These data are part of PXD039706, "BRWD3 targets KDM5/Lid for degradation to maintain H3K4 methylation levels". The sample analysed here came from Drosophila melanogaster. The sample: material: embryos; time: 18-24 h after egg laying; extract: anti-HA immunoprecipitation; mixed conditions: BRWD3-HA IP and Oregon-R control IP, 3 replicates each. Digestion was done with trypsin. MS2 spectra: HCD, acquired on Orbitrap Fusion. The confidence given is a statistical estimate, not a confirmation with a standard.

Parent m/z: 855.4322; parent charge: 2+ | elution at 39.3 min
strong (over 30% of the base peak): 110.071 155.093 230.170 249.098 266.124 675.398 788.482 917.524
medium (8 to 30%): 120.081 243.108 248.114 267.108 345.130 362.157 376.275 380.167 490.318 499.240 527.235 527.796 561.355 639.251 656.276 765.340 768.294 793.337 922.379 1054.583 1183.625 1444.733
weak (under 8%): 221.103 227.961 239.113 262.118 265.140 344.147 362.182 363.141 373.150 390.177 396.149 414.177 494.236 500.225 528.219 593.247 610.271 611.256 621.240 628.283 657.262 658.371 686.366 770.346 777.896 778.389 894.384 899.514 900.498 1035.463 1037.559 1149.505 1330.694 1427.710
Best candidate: HQNFEHELNANK[+229.1629], 0.99
PTMs: a TMT 6/10/11-plex tag on K12
Calculated monoisotopic mass: 1708.8484 Da
Explained intensity: 85%
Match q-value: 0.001
Source protein: Spectrin alpha chain (alpha-Spec, P13395)
Ion assignments:
ion	m/z
imm H	110.071
imm F	120.081
tag ion	230.170
int(EH-CO)	239.113
int(QN)	243.108
b2-H2O	248.114
b2-NH3	249.098
int(NF)	262.118
b2	266.124
int(EH)	267.108
b3-H2O	362.157
b3-NH3	363.141
y1	376.275
b3	380.167
int(QNF)	390.177
int(EHE)	396.149
int(FEH)	414.177
y2	490.318
int(HELN)	494.236
a4	499.240
b4	527.235
y7^2	527.796
int(NFEH)	528.219
y3	561.355
a5	628.283
b5-NH3	639.251
b5	656.276
y4-NH3	658.371
y4	675.398
a6	765.340
y11-H2O^2	777.896
y11-NH3^2	778.389
y5	788.482
b6	793.337
a7	894.384
y6-H2O	899.514
y6-NH3	900.498
y6	917.524
b7	922.379
b8	1035.463
y7-NH3	1037.559
y7	1054.583
b9	1149.505
y8	1183.625
y9	1330.694
y10-NH3	1427.710
y10	1444.733